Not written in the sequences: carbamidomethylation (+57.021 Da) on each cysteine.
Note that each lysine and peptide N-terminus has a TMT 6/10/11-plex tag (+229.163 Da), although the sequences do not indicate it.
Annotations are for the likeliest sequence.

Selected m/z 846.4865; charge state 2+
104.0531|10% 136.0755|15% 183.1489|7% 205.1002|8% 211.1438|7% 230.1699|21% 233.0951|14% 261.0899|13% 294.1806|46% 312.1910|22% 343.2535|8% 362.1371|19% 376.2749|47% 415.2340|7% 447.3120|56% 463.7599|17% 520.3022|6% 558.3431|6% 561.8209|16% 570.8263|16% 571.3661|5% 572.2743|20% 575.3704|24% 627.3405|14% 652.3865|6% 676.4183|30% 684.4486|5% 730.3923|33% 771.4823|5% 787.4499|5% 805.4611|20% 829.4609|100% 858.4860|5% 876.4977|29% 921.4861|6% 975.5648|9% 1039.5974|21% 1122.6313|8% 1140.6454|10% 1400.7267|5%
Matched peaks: 376.27 y1, 652.39 y3, 921.49 y6, 343.25 b1, 571.37 b3, 684.45 b4, 771.48 b5, 230.17 tag ion
ID: LVEISPGDFEK
Confidence: 90%
Formula: C72[13C]8H128N14[15N]2O23; Monoisotopic mass: 1690.9547 Da; Bonds covered: 6 of 10; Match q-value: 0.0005; From protein: 4-aminobutyrate--2-oxoglutarate transaminase (gabT, A0A6P1ZDB3); Taxon: Oceanidesulfovibrio marinus; Observed mass: 1690.958 Da; Residues whose order the peaks leave open: V2-E3, P6-D8, F9-E10
Looks chimeric with: VQSADVPITMEYVAETQAK (3+), giving 447.31 y2, 575.37 y3, 676.42 y4, 730.39 b5, 805.46 y5, 829.46 b6, 876.50 y6, 975.56 y7, 1039.60 b8, 1140.65 b9, 1400.73 b11

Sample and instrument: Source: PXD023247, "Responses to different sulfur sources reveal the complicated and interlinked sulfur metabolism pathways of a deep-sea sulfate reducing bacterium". The sample comes from Oceanidesulfovibrio marinus. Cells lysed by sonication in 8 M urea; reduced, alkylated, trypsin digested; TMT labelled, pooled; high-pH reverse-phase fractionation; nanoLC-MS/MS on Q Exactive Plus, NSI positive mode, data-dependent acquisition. The sample: run type: fraction series; strain: CS1; material: cells. Protein digestion was performed with trypsin. Tandem mass spectra were obtained on Q Exactive Plus by means of HCD fragmentation.